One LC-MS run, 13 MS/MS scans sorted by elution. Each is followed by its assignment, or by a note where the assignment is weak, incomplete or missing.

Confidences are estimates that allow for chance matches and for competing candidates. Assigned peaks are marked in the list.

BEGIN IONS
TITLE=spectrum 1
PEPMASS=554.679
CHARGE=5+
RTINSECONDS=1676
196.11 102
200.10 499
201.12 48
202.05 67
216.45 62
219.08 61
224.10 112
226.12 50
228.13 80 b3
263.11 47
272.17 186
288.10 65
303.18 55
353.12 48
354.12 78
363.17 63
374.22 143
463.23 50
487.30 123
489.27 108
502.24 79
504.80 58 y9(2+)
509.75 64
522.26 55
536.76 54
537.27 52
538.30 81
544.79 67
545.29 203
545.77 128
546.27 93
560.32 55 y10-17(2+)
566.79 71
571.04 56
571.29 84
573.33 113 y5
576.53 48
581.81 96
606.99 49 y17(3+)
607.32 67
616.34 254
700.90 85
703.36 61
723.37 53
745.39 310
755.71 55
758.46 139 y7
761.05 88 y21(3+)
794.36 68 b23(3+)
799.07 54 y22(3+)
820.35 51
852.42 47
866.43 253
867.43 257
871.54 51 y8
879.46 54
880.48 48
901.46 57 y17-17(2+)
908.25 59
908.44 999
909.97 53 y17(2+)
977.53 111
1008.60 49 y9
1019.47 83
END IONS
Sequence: GVAM(ox)NPVEHPFGGGNH(ox)QHIGKPSTIR
Posterior probability: 20%
Next best: GVAM(ox)NPVEHP(ox)FGGGNHQHIGKPSTIR (10%)
These differ only in where the modification sits.

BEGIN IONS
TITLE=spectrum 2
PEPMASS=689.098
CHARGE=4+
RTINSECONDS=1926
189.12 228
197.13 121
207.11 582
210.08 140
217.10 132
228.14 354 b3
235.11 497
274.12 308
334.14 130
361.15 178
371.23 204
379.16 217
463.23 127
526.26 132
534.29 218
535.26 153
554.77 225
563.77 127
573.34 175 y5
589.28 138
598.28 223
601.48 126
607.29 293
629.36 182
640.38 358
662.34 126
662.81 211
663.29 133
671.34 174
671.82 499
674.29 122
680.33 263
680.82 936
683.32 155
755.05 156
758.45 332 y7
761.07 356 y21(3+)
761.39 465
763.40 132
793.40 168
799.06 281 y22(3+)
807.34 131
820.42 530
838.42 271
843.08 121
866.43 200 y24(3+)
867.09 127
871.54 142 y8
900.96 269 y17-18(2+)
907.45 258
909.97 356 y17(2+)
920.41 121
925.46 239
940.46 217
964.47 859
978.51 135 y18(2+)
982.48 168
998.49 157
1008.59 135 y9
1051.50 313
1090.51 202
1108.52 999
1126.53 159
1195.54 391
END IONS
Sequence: GVAMNPVEHPFGGGNH(ox)QHIGKPSTIR
Posterior probability: 15%
Next best: GVAMNPVEHP(ox)FGGGNHQHIGKPSTIR (15%)
These differ only in where the modification sits.

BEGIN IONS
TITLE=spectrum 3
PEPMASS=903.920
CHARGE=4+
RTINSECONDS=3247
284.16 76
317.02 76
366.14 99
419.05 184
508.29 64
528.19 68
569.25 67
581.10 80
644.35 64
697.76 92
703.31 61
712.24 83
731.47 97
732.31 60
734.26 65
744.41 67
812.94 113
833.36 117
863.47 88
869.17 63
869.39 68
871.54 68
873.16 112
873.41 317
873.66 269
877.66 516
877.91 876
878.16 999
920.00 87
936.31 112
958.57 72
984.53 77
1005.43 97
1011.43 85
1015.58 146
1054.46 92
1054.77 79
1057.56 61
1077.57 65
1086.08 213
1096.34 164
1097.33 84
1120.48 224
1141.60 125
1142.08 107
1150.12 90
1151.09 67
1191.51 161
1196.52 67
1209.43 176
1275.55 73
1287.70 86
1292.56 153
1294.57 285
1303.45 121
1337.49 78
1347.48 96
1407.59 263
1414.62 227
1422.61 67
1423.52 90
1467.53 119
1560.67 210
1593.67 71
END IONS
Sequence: no peptide assigned

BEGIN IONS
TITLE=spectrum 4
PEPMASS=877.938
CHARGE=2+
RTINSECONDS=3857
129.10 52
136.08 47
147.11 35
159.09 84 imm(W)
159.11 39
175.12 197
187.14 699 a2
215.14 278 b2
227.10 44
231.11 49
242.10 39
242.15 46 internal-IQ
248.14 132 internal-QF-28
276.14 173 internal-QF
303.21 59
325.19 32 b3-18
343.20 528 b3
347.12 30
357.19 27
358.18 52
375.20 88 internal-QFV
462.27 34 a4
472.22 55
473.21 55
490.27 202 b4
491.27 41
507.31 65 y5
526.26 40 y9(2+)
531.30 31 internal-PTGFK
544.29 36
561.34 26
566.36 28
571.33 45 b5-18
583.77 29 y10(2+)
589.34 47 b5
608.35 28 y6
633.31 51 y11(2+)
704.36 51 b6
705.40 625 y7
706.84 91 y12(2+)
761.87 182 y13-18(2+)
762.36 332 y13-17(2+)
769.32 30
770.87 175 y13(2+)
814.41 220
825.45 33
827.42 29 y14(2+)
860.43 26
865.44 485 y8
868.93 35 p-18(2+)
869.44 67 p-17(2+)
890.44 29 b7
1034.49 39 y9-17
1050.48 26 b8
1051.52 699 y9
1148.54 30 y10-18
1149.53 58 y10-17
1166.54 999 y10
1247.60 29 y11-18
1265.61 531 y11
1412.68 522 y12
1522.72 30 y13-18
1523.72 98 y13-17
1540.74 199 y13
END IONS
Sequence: TIQFVDWC(cam)PTGFKVG
Posterior probability: 90%
Next best: -
Modifications: carbamidomethylation on C8
Cleavage: one end was not made by the enzyme

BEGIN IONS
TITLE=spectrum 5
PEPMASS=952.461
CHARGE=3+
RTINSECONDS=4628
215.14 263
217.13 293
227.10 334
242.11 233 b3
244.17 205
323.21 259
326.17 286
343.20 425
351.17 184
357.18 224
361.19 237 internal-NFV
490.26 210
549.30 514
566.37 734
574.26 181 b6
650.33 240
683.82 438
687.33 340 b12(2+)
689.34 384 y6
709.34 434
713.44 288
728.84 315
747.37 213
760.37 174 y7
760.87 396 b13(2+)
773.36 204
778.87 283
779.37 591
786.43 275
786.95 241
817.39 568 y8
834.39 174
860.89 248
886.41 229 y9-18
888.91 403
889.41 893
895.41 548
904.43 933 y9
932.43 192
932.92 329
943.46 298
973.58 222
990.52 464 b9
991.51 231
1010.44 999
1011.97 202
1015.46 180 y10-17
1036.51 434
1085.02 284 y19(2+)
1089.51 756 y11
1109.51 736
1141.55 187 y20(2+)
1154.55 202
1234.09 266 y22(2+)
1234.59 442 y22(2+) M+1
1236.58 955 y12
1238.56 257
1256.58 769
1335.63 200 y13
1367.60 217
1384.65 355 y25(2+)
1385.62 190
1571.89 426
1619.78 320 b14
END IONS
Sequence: SGPFGQIFRPD(cam)NFVFGQSGAGNNWAK
Posterior probability: 70%
Next best: -

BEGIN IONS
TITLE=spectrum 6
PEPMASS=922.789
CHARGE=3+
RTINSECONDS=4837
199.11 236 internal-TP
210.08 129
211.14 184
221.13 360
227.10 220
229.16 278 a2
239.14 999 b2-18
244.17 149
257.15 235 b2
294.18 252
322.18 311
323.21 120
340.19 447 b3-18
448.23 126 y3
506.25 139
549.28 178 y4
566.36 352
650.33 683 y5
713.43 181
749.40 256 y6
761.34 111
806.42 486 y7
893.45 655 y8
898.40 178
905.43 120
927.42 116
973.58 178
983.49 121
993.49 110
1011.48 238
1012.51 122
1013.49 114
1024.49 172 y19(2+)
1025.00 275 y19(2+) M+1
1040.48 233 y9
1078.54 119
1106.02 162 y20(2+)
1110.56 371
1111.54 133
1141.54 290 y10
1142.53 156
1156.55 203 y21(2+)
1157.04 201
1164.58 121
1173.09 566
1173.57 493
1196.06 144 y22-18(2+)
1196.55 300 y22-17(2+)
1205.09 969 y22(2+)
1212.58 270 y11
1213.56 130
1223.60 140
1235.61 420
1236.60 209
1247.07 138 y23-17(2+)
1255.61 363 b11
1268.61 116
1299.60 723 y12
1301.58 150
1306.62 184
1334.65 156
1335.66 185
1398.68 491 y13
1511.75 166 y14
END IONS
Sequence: (ac)-LTTPTYGDLNHLVSATM(ox)SGVTTC(cam)LR
Posterior probability: 85%
Next best: -
Modifications: acetylation on the N-terminus, oxidation on M17 and carbamidomethylation on C23

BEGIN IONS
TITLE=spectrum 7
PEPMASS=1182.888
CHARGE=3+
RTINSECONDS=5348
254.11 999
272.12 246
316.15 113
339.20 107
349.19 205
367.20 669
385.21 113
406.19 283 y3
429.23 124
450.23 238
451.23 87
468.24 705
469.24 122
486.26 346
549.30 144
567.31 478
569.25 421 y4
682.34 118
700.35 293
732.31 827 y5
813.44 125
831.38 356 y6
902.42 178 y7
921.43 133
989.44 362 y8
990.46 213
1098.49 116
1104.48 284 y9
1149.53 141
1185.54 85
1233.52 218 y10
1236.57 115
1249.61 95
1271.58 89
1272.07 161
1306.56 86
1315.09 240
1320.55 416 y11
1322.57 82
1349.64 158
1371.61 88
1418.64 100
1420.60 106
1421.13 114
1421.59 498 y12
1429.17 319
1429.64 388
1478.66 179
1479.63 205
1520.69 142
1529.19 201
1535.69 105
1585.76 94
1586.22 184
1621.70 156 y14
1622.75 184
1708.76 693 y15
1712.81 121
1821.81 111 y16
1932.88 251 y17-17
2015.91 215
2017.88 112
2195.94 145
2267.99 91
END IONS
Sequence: DKATLTADKSSSTASMQLSSLTSEDSAVYYC(cam)AR via the M+2 peak
Posterior probability: 90%
Next best: -
Modifications: carbamidomethylation on C31
Species: Mus musculus

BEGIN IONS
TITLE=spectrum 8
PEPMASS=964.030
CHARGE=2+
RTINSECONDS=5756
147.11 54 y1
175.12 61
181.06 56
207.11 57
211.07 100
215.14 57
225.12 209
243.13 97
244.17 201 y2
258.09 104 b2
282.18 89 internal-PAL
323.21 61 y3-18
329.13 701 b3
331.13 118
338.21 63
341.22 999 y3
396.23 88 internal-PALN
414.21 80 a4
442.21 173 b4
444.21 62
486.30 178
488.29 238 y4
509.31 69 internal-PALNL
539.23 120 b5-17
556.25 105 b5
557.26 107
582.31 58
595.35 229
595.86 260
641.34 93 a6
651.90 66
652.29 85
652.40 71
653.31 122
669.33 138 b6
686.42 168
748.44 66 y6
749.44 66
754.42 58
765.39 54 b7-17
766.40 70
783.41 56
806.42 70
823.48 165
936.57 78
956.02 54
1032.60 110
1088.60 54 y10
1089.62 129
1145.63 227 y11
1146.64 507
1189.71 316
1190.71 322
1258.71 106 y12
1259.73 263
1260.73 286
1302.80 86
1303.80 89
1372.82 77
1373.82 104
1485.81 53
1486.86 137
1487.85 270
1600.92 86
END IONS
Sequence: C(cam)PALNLLGGPSVFIFPPK
Posterior probability: 75%
Next best: -

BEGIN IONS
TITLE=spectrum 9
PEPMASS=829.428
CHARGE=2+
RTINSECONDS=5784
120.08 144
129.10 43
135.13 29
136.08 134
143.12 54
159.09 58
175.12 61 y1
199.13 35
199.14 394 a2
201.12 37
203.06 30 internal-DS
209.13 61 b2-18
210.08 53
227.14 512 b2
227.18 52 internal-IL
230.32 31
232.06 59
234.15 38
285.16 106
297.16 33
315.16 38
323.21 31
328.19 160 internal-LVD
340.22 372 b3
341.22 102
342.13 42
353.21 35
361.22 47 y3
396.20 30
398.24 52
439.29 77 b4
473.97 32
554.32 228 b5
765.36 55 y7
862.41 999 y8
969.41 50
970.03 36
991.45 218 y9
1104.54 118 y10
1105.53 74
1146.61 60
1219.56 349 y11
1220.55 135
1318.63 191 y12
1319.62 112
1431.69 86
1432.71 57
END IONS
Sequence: (ac)-AILVDLEPGTMDSVR
Posterior probability: 90%
Next best: -
Modifications: acetylation on the N-terminus

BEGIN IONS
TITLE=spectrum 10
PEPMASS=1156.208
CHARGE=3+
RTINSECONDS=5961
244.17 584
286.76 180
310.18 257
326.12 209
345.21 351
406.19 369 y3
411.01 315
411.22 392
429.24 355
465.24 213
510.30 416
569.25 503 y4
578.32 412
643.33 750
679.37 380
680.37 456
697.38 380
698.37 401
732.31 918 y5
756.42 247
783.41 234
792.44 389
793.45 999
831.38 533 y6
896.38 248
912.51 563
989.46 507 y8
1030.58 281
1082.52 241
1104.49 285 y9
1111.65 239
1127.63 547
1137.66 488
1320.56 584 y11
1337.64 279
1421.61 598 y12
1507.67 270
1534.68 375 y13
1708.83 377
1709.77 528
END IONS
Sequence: ATLTADKSSSTAYM(ox)ELRSLTSEDSAVYYC(cam)AR via the M+3 peak
Posterior probability: 90%
Next best: -
Modifications: oxidation on M14 and carbamidomethylation on C29
Species: Mus musculus

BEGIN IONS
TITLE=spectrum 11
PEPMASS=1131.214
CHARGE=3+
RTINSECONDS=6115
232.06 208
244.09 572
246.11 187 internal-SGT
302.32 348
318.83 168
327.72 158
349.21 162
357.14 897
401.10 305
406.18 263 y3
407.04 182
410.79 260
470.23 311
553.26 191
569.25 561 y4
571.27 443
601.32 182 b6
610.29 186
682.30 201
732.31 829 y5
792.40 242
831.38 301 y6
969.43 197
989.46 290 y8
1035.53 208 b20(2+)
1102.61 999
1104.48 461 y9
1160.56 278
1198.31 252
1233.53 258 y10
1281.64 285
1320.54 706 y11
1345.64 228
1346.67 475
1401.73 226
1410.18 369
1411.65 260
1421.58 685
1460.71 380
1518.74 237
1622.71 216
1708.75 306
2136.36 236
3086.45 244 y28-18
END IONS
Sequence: ATLTVDKSSGTAHMELRSLASEDSAVYYC(cam)AR via the M+2 peak
Posterior probability: 90%
Next best: -
Modifications: carbamidomethylation on C29
Species: Mus musculus

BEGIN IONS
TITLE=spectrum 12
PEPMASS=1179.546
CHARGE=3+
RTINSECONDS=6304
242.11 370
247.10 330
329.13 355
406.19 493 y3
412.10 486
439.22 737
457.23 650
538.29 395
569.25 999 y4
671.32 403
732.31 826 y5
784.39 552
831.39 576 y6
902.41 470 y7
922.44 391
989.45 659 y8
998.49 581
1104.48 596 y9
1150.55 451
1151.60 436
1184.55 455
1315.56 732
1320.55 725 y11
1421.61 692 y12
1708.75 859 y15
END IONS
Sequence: GKATLTADTSSSTAYMQLSSLTSEDSAVYYC(cam)AR via the M+1 peak
Posterior probability: 75%
Next best: GKATLTANTSSSTAYMELSSLTSEDSAVYYC(cam)AR via the M+1 peak (15%)
More than one peptide fits the precursor and some of the fragments.

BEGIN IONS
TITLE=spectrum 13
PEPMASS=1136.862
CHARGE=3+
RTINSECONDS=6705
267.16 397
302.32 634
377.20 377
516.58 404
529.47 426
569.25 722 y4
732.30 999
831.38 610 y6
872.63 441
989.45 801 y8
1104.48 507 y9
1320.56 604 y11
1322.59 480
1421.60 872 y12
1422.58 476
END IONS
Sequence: ATLTVDTSSSTAYMELNSLTSEDSAVYYC(cam)AR via the M+2 peak
Posterior probability: 55%
Next best: -

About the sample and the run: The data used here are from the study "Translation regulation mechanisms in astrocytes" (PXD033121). Organism(s): Mus musculus. Digestion enzyme: trypsin. Acquisition: HCD on Q Exactive HF.